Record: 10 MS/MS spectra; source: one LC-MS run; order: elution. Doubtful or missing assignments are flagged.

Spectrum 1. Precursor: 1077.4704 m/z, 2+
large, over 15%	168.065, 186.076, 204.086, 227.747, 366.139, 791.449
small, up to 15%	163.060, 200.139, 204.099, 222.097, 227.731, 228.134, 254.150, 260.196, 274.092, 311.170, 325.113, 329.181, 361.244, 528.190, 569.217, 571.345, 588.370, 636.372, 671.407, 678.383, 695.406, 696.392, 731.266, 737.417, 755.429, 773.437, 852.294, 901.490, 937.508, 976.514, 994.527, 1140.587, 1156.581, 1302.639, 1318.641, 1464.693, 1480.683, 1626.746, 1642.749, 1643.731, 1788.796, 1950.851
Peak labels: y2 +LK (260.196), y6 (737.417), y8 +AE (937.508), y11 +YSD (1302.639)
Sequences that fit: {"EDDGTFGEYSDAEDHKPLK isolated at M+1": "60%"}

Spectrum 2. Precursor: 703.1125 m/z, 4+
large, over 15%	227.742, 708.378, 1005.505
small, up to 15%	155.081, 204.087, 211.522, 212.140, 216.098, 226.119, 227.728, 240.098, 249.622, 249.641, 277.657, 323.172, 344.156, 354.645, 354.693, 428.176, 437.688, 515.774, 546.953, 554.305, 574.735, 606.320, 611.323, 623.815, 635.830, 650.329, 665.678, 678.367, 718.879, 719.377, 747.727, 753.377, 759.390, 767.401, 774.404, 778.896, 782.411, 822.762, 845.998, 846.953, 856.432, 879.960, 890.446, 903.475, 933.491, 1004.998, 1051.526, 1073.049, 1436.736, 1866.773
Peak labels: y5 (554.305), y5 2+ (277.657), y6 +G (611.323), y7 +P (708.378), y7 2+ (354.693), y9 +PQ (933.491), y10 2+ +P (515.774), y16 2+ (782.411), y22 3+ (747.727), y25 3+ +PAG (822.762), b2 +SQ (216.098), b3 +Q (344.156), b12 2+ (623.815), b18 2+ (890.446), b21 2+ +PPQ (1051.526), int(PAG) (226.119), int(PPQ) (323.172), int(PPAQQR) (678.367)
Sequences that fit: {"SQQPAGPPAQQRPPPQGGPPQPGPGPQR": "90%"}
Bonds covered: 9 of 27

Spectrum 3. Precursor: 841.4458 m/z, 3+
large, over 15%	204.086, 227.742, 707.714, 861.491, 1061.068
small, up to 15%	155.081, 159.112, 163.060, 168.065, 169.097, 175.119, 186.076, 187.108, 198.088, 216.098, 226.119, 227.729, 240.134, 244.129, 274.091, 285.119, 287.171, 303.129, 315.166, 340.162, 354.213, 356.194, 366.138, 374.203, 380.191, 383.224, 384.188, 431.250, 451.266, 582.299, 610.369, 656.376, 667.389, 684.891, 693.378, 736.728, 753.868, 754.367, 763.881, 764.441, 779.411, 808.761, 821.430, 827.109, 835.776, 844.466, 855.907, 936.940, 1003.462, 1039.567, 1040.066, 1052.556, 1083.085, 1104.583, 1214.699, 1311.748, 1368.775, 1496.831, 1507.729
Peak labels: y1 +R (175.119), y6 (610.369), y7 +G (667.389), y8 +P (764.441), y9 +P (861.491), y9 2+ (431.250), y12 +PQK (1214.699), y13 +P (1311.748), y13 2+ (656.376), y14 +G (1368.775), y14 2+ (684.891), y15 +Q (1496.831), y21 2+ (1061.068), y22 2+ +S (1104.583), y24 3+ +GA (779.411), b2 +VS (187.108), b3 +G (244.129), b4 +A (315.166), y9-NH3 (844.466), y21-NH3 2+ (1052.556), b2-H2O (169.097), b3-H2O (226.119), b5-H2O (384.188), a2 (159.112), a4 (287.171), precursor-NH3 3+ (835.776), int(SGA-H2O) (198.088), int(SGA) (216.098), int(SGAS) (303.129), int(PGGQ) (340.162), int(PQK) (354.213), int(QGPP) (380.191), int(PPQK) (451.266)
Sequences that fit: {"VSGASPGGQQR[+0.9840]QGPPQKPPGPAGPIR": "98%"}
Bonds covered: 13 of 25

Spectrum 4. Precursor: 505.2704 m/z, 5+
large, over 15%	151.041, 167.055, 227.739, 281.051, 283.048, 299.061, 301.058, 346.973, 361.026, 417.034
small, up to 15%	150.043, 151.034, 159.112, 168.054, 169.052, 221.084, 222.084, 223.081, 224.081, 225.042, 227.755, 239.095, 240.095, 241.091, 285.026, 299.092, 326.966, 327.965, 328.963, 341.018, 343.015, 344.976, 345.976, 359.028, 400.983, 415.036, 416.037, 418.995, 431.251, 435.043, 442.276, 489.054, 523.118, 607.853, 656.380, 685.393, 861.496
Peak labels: y4 (442.276), y9 (861.496), y9 2+ (431.251), y12 2+ +PQK (607.853), y13 2+ +P (656.380), a2 (159.112)
Sequences that fit: {"VSGASPGGQQRQ[+0.9840]GPPQKPPGPAGPIR": "20%", "VSGASPGGQQ[+0.9840]RQGPPQKPPGPAGPIR": "20%", "VSGASPGGQ[+0.9840]QRQGPPQKPPGPAGPIR": "20%"}

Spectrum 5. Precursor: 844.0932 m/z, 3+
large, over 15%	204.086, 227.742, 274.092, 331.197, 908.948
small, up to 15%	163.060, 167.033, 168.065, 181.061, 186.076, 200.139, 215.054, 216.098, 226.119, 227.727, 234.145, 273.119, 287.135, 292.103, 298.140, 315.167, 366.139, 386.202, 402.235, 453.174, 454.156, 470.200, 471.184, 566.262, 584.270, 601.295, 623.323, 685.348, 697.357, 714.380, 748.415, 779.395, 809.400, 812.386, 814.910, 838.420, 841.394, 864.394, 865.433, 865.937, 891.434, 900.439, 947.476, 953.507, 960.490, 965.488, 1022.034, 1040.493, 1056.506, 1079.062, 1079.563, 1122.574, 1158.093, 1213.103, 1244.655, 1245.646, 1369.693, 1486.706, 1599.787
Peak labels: y2 +SK (234.145), y3 +P (331.197), y4 +A (402.235), y10 (953.507), y16 2+ (779.395), y17 2+ +A (814.910), y18 2+ +T (865.433), y19 2+ +S (908.948), y20 2+ +I (965.488), y21 2+ +L (1022.034), y22 2+ +N (1079.062), y23 2+ +S (1122.574), y24 2+ +A (1158.093), b2 +SQ (216.098), b3 +A (287.135), b6 +SNL (601.295), b7 +I (714.380), y19-NH3 2+ (900.439), b5-H2O (470.200), b5-NH3 (471.184), b6-NH3 (584.270), b7-NH3 (697.357), b22-NH3 2+ (1056.506), precursor-NH3 3+ (838.420), int(GPA) (226.119), int(ASN) (273.119), int(SNL) (315.167), int(ASNL) (386.202), y22 2+ 13C (1079.563)
Sequences that fit: {"SQASNLISTAGQQGPHPQTGPAAPSK": "99%"}
Bonds covered: 13 of 25

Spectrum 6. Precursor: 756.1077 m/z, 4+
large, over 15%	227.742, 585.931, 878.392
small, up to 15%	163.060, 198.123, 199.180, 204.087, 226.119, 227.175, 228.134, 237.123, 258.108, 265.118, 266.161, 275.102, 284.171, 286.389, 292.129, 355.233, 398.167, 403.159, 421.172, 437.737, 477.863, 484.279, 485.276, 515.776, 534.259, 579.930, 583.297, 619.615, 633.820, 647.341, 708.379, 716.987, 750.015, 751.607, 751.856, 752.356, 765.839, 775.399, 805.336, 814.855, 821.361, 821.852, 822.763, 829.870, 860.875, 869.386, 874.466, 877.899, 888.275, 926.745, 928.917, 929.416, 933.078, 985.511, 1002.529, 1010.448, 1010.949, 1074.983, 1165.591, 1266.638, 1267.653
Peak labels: y2 +HK (284.171), y14 2+ (765.839), y15 2+ +Q (829.870), y16 2+ +P (878.392), y16 3+ (585.931), y17 2+ +T (928.917), y17 3+ (619.615), y18 2+ +Y (1010.448), b2 +IL (227.175), b3 +Q (355.233), b4 +E (484.279), b5 +Y (647.341), b6 +Q (775.399), b7 +V (874.466), b8 +Q (1002.529), b9 +Y (1165.591), b10 +T (1266.638), y2-H2O (266.161), y15-NH3 2+ (821.361), y16-H2O 2+ (869.386), b19-NH3 2+ (1074.983), a2 (199.180), precursor-H2O 4+ (751.607), precursor-NH3 4+ (751.856), int(PQ-CO) (198.123), int(PQ) (226.119), int(QV) (228.134), int(YT-CO) (237.123), int(QE) (258.108), int(YT) (265.118), int(YQ) (292.129), int(PQGD) (398.167), int(QEY-H2O) (403.159), int(QEY) (421.172), int(LQEY) (534.259), y17 2+ 13C (929.416), y18 2+ 13C (1010.949), b10 13C (1267.653)
Sequences that fit: {"ILQEYQVQYTPQGDSDDGKEN[+0.9840]QTVHK": "25%"}

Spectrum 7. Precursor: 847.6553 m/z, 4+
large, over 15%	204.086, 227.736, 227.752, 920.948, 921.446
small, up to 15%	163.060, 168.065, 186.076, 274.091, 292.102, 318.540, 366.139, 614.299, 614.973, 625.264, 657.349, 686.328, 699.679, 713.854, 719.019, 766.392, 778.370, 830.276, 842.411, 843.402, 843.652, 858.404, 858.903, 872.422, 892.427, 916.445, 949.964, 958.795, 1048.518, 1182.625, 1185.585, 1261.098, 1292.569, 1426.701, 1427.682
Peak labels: y9 (858.404), y13 (1185.585), y16 +P[+15.9949]GA (1426.701), y16 2+ (713.854), y19 2+ +P[+15.9949]GF (872.422), y20 2+ +P (920.948), y20 3+ (614.299), y23 2+ +PTG (1048.518), y28 2+ (1261.098), y30 3+ +GP (892.427), y33 3+ +GAA (958.795), b16 (1292.569), b8-NH3 (625.264), precursor-NH3 4+ (843.402), precursor-NH3 4+ 13C (843.652), y20 2+ 13C (921.446)
Sequences that fit: {"GNDGAVGAAGPP[+15.9949]GPTGPTGPP[+15.9949]GFP[+15.9949]GAAGAKGEAGP[+15.9949]QGAR": "30%"}

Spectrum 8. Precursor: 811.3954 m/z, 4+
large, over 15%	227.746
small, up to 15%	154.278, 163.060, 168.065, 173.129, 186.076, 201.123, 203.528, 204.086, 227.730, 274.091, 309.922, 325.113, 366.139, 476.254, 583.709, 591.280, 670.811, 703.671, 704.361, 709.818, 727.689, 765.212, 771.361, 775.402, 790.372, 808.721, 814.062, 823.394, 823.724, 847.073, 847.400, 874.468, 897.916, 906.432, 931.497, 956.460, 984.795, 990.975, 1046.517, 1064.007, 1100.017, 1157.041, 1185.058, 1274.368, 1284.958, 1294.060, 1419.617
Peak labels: y4 (476.254), y5 +D (591.280), y6 +I (704.361), y7 +A (775.402), y8 +V (874.468), y9 +G (931.497), y10 +N[+0.9840] (1046.517), b2 +VT (201.123), b20 2+ (906.432), b25 3+ (771.361), b26 2+ +G (1185.058), b26 3+ (790.372), b27 3+ +V (823.394), b28 3+ +A (847.073), b20-NH3 2+ (897.916), b22-NH3 2+ (990.975), a2 (173.129), b27 3+ 13C (823.724)
Sequences that fit: {"VTGLGNGPQHAQGHGQGAGSVSQAN[+0.9840]GVAIDPTMK": "65%", "VTGLGN[+0.9840]GPQHAQGHGQGAGSVSQANGVAIDPTMK": "15%"}
Positional isomers that this scan does not fully resolve.

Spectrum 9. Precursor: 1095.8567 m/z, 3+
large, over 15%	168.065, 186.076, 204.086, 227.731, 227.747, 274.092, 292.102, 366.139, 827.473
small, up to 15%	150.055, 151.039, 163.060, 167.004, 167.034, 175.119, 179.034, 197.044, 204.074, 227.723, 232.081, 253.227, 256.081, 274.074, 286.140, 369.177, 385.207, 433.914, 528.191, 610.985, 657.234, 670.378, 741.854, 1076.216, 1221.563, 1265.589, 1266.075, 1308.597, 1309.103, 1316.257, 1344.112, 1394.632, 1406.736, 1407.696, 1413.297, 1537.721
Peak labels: y1 +R (175.119), y9 (827.473), y29 2+ (1221.563), y31 2+ +SS (1308.597), y32 2+ +A (1344.112), y33 2+ +T (1394.632), b4 (385.207), b7 +LTA (670.378), y31 2+ 13C (1309.103)
Sequences that fit: {"VLDGLTASSPGSGSSSGSN[+0.9840]SGGAGSGSVHPGGTAGVLR": "40%"}

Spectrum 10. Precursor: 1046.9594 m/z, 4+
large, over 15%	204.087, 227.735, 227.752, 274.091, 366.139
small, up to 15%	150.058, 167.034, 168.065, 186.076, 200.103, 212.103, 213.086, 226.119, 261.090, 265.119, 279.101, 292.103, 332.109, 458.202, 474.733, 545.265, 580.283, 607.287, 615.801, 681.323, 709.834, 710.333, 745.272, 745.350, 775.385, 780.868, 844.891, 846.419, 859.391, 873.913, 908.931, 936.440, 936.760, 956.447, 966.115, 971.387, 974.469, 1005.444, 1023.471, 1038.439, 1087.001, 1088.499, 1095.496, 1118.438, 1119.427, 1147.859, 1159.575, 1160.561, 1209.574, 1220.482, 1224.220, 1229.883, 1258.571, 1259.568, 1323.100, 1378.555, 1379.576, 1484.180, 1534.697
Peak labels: y1 +M (150.058), y2 +E (279.101), y6 (745.272), y9 +PNY (1119.427), y10 +T (1220.482), y12 +SA (1378.555), b2 +NP (212.103), b7 (775.385), b8 +A (846.419), b9 +Q (974.469), b11 +NA (1159.575), b11 2+ (580.283), b12 2+ +A (615.801), b13 2+ +M (681.323), b14 2+ +G (709.834), b15 2+ +A (745.350), b16 2+ +A (780.868), b17 2+ +Q (844.891), b19 2+ +GA (908.931), b22 2+ +MNQ (1095.496), b25 2+ +PQT (1258.571), y2-H2O (261.090), b12-NH3 2+ (607.287), b22-NH3 2+ (1087.001), int(GAA) (200.103), int(SN[+0.9840]E) (332.109), b14 2+ 13C (710.333)
Sequences that fit: {"NPHVQQAAQNAAMGAAQGAMNQPQTQYSATPNYTYSN[+0.9840]EM": "80%", "NPHVQQAAQNAAMGAAQGAMNQPQTQYSATPN[+0.9840]YTYSNEM": "10%"}
Positional isomers that this scan does not fully resolve.

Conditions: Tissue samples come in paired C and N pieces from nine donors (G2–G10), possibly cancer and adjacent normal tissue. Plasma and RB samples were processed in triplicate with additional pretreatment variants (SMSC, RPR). The protein sample was treated with trypsin for digestion. Tandem mass spectra were obtained by HCD.